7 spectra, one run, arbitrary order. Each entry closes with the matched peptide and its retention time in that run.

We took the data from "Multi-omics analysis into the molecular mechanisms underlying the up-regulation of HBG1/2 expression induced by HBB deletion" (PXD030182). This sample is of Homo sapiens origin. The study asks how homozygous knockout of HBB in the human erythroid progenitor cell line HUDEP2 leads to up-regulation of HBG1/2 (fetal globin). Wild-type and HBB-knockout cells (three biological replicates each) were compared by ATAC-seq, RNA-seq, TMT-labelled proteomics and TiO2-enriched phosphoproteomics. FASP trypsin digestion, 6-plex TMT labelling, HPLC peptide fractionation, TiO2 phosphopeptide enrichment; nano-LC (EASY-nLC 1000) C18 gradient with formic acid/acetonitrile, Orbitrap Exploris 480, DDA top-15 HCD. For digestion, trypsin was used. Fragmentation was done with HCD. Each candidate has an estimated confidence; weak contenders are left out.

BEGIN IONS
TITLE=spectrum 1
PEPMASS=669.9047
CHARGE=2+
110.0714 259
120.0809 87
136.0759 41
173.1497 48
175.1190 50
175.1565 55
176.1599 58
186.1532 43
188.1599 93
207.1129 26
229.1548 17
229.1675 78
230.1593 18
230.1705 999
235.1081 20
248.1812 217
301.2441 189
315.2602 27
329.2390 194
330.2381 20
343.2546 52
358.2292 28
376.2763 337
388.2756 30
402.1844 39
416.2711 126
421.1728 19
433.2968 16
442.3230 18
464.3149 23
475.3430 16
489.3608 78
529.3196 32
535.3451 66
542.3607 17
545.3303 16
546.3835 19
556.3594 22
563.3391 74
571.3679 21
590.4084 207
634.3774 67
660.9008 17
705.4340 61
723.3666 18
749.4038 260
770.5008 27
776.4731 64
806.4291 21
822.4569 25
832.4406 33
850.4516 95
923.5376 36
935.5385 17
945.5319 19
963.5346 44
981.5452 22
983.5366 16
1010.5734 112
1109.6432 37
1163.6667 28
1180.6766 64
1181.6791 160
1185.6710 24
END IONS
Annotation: imm F = 120.0809 | int SF-CO = 207.1129 | whole tag = 230.1705 | int SF = 235.1081 | a1 = 301.2441 | b1 = 329.2390 | y1 = 376.2763 | a2 = 388.2756 | b2 = 416.2711 | int SFAD = 421.1728 | y2 = 489.3608 | a3 = 535.3451 | b3-H2O = 545.3303 | b3 = 563.3391 | y3 = 590.4084 | b4 = 634.3774 | parent-H2O^2+ = 660.9008 | y4 = 705.4340 | b5 = 749.4038 | y5 = 776.4731 | a6 = 822.4569 | b6-H2O = 832.4406 | b6 = 850.4516 | y6 = 923.5376 | a7 = 935.5385 | b7-H2O = 945.5319 | b7 = 963.5346 | y7 = 1010.5734
Rank 1: (+229.16)-VSFADTIK(+229.16)
Match probability: 99%
RT (min): 80.0

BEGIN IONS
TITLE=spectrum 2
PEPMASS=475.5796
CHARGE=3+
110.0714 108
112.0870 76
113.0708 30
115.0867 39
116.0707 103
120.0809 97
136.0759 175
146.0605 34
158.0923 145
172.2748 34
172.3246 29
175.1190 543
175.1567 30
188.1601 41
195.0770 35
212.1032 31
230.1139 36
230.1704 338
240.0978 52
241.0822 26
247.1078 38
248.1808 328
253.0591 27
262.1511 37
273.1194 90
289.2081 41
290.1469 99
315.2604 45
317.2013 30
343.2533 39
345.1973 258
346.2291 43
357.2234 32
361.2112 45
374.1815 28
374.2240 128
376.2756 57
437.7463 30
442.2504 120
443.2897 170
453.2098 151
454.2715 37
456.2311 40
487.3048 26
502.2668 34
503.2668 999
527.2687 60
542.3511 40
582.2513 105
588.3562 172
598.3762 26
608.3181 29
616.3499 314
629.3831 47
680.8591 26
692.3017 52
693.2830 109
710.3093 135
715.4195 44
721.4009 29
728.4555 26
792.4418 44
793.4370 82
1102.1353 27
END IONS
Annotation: imm R-NH3 = 112.0870 | imm Y = 136.0759 | y1-NH3 = 158.0923 | y1 = 175.1190 | whole tag = 230.1704 | y2-NH3 = 273.1194 | a1 = 289.2081 | y2 = 290.1469 | b1 = 317.2013 | a2 = 346.2291 | b2 = 374.2240 | y3 = 453.2098 | b3 = 503.2668 | y4 = 582.2513 | a4 = 588.3562 | b4 = 616.3499 | y5-H2O = 692.3017 | y5-NH3 = 693.2830 | y5 = 710.3093 | b5 = 715.4195
Rank 1: (+229.16)-SGEIVQEYDR
Match probability: 99%
RT (min): 50.0

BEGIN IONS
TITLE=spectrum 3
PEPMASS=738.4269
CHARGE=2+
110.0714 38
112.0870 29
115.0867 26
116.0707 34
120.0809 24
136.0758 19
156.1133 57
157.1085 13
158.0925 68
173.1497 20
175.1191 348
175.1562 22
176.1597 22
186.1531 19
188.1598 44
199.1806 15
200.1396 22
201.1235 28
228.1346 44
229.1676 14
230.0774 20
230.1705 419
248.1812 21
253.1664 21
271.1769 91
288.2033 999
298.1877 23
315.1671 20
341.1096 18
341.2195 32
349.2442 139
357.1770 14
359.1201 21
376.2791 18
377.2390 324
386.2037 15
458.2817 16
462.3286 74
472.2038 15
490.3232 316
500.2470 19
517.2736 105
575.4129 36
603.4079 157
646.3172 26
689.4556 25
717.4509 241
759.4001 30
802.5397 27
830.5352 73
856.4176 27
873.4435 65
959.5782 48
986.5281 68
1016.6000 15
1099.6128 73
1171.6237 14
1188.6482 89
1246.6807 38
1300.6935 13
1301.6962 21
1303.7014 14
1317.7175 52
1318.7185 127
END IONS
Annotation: imm R-NH3 = 112.0870 | imm F = 120.0809 | y1-H2O = 157.1085 | y1-NH3 = 158.0925 | y1 = 175.1191 | int IN-CO = 200.1396 | int IN = 228.1346 | int GGD = 230.0774 | whole tag = 230.1705 | y2-NH3 = 271.1769 | y2 = 288.2033 | int LIN = 341.2195 | a1 = 349.2442 | int NLE = 357.1770 | int EGGD = 359.1201 | b1 = 377.2390 | y3-NH3 = 386.2037 | a2 = 462.3286 | b2 = 490.3232 | y5-NH3 = 500.2470 | y5 = 517.2736 | a3 = 575.4129 | b3 = 603.4079 | y6 = 646.3172 | a4 = 689.4556 | b4 = 717.4509 | y7 = 759.4001 | a5 = 802.5397 | b5 = 830.5352 | y8-NH3 = 856.4176 | y8 = 873.4435 | b6 = 959.5782 | y9 = 986.5281 | b7 = 1016.6000 | y10 = 1099.6128 | b9-NH3 = 1171.6237 | b9 = 1188.6482
Rank 1: (+229.16)-FLINLEGGDIR
Match probability: 99%
RT (min): 105.7

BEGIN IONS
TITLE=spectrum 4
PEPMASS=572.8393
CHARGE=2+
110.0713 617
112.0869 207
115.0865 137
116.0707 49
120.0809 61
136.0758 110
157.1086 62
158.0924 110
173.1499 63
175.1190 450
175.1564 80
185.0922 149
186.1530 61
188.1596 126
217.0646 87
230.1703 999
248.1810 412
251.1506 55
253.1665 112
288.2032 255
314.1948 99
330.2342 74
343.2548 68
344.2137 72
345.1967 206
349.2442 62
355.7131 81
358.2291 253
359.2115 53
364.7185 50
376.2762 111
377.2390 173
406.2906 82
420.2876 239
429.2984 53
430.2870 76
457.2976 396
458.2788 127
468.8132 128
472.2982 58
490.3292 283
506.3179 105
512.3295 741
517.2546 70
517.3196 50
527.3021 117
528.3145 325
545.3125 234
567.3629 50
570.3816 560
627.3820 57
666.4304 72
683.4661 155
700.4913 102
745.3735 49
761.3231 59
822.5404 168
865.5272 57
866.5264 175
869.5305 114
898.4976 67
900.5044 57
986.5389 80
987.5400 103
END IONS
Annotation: imm H = 110.0713 | imm R-NH3 = 112.0869 | imm F = 120.0809 | y1-H2O = 157.1086 | y1-NH3 = 158.0924 | y1 = 175.1190 | whole tag = 230.1703 | y2 = 288.2032 | a1 = 349.2442 | b4-H2O^2+ = 355.7131 | b4^2+ = 364.7185 | b1 = 377.2390 | b3 = 627.3820
Rank 1: (+229.16)-FLHTEIR
Match probability: 99%
RT (min): 55.6

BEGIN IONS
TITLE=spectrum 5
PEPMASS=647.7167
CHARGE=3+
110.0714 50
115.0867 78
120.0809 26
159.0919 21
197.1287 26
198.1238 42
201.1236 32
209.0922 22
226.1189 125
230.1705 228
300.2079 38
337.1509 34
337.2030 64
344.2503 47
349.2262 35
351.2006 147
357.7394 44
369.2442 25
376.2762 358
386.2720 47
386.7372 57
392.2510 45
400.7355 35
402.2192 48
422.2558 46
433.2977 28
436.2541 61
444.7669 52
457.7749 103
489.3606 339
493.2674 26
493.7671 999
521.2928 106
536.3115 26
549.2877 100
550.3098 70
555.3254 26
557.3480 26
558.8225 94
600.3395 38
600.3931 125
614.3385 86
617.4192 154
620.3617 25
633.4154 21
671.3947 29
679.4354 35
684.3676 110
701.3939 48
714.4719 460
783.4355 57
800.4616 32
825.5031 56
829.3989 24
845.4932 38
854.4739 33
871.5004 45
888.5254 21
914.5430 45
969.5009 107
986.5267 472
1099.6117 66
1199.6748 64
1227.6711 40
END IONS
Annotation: imm W = 159.0919 | int QP-CO = 198.1238 | int QP = 226.1189 | whole tag = 230.1705 | y4-NH3^2+ = 349.2262 | b3^2+ = 351.2006 | y4^2+ = 357.7394 | y1 = 376.2762 | b1 = 386.2720 | b4^2+ = 400.7355 | b5^2+ = 436.2541 | y2 = 489.3606 | b6^2+ = 493.7671 | b7^2+ = 550.3098 | b2-NH3 = 555.3254 | y3-NH3 = 600.3931 | b8^2+ = 614.3385 | y3 = 617.4192 | b3-NH3 = 684.3676 | b3 = 701.3939 | y4 = 714.4719 | b11^2+ = 783.4355 | b4 = 800.4616 | y5-NH3 = 825.5031 | b5-NH3 = 854.4739 | b5 = 871.5004 | b6-NH3 = 969.5009 | b6 = 986.5267 | b7 = 1099.6117 | a8 = 1199.6748 | b8 = 1227.6711
Rank 1: (+229.16)-RWEVADLQPQLK(+229.16)
Match probability: 99%
RT (min): 85.4

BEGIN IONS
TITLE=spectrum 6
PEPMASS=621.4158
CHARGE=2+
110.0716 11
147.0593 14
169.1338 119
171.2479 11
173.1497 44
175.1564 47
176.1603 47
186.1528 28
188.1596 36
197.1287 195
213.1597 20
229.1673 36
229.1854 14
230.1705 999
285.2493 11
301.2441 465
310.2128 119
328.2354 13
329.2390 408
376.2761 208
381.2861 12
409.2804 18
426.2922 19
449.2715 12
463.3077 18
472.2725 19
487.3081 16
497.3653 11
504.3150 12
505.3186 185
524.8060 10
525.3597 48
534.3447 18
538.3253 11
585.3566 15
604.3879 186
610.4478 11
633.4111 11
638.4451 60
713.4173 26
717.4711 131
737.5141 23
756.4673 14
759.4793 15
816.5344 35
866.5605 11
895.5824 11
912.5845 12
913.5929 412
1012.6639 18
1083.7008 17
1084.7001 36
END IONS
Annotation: int PV-CO = 169.1338 | int PV = 197.1287 | int VI = 213.1597 | whole tag = 230.1705 | a1 = 301.2441 | int PVI = 310.2128 | b1 = 329.2390 | y1 = 376.2761 | int PVIV = 409.2804 | b2 = 426.2922 | y2-H2O = 487.3081 | a3 = 497.3653 | y2 = 505.3186 | b3 = 525.3597 | int PVIVE = 538.3253 | y3 = 604.3879 | a4 = 610.4478 | b4 = 638.4451 | y4 = 717.4711 | b5 = 737.5141 | y5 = 816.5344 | b6 = 866.5605 | y6-H2O = 895.5824 | y6 = 913.5929
Rank 1: (+229.16)-VPVIVEK(+229.16)
Match probability: 99%
RT (min): 80.8

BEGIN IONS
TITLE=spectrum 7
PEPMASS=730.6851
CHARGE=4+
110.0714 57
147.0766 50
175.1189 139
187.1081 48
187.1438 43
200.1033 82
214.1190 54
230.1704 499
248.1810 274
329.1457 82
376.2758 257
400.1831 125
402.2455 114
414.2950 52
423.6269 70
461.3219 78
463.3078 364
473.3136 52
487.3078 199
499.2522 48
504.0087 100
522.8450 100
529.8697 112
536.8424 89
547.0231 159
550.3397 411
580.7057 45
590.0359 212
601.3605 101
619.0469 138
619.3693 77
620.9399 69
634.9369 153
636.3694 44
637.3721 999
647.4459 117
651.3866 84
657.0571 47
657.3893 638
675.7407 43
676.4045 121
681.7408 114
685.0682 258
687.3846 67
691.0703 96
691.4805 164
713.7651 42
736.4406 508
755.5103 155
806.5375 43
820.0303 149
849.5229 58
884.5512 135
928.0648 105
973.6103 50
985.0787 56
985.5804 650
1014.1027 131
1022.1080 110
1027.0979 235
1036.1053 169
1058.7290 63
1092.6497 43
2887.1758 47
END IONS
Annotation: int VS = 187.1081 | whole tag = 230.1704 | y1 = 376.2758 | b5^3+ = 423.6269 | b6^3+ = 461.3219 | y2 = 463.3078 | b7^3+ = 504.0087 | b3^2+ = 529.8697 | b8^3+ = 547.0231 | y3 = 550.3397 | b9^3+ = 590.0359 | b10^3+ = 619.0469 | b5^2+ = 634.9369 | y4 = 637.3721 | b11^3+ = 657.3893 | b12^3+ = 691.0703 | b6^2+ = 691.4805 | y5 = 736.4406 | b7^2+ = 755.5103 | b8^2+ = 820.0303 | y6 = 849.5229 | b9^2+ = 884.5512 | b10^2+ = 928.0648 | b11^2+ = 985.5804 | b12-H2O^2+ = 1027.0979 | b12^2+ = 1036.1053 | b3 = 1058.7290 | b13^2+ = 1092.6497
Rank 1: (+229.16)-NK(+229.16)K(+229.16)PLIQEESDTIVSSSK(+229.16)
Match probability: 99%
RT (min): 71.6